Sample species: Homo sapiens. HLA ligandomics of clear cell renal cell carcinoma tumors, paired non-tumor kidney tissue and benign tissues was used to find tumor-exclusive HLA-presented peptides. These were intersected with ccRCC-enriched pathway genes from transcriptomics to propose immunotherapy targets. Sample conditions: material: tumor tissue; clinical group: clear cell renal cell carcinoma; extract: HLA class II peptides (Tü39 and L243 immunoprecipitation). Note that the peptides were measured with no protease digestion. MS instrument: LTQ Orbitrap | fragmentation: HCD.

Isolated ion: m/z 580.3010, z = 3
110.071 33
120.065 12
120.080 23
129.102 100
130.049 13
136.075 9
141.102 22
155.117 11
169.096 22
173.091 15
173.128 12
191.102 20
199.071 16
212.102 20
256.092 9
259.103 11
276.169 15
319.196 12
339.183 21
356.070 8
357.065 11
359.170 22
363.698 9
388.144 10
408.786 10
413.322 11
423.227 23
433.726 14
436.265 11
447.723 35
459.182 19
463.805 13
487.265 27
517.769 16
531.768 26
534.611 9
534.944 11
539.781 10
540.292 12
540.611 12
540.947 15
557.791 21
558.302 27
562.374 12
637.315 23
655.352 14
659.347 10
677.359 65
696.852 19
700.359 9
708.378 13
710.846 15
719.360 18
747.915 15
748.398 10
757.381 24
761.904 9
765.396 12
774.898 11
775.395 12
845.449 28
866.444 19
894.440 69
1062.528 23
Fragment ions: y1 = 120.065 | y2 = 191.102 | y3 = 319.196 | y6 = 677.359 | y6 2+ = 339.183 | y7 = 748.398 | y8 = 845.449 | y8 2+ = 423.227 | y15 2+ = 761.904 | b1 = 130.049 | b4 = 388.144 | b5 = 459.182 | b7 = 700.359 | b8 = 757.381 | b9 = 894.440 | b9 2+ = 447.723 | b11 = 1062.528 | b11 2+ = 531.768 | b13 2+ = 637.315 | b14 2+ = 710.846 | b15 2+ = 774.898 | y2-H2O = 173.091 | y6-H2O = 659.347 | b2-H2O = 199.071 | b3-H2O = 256.092 | a9 = 866.444 | int(PA-CO) = 141.102 | int(PA) = 169.096 | int(PN) = 212.102 | int(SGN) = 259.103 | int(FK) = 276.169 | int(PNF) = 359.170 | int(KIGH) = 436.265 | int(PNFK) = 487.265 | int(PNFKA) = 558.302 | int(PAPNFK) = 655.352 | immonium H = 110.071 | immonium F = 120.080 | b15 2+ isotope = 775.395
Top candidate: [Acetyl]-SSGNAKIGHPAPNFKAT
Estimated probability: 99%
Modified residues: acetylation on the N-terminus
Formula: C76H119N23O24
Calculated mass: 1737.8798 Da
Error: +0.8 ppm
Explained intensity: 66%
Bonds covered: 13 of 16
Source protein: Peroxiredoxin-1 (PRDX1, Q06830)
Taxon: Homo sapiens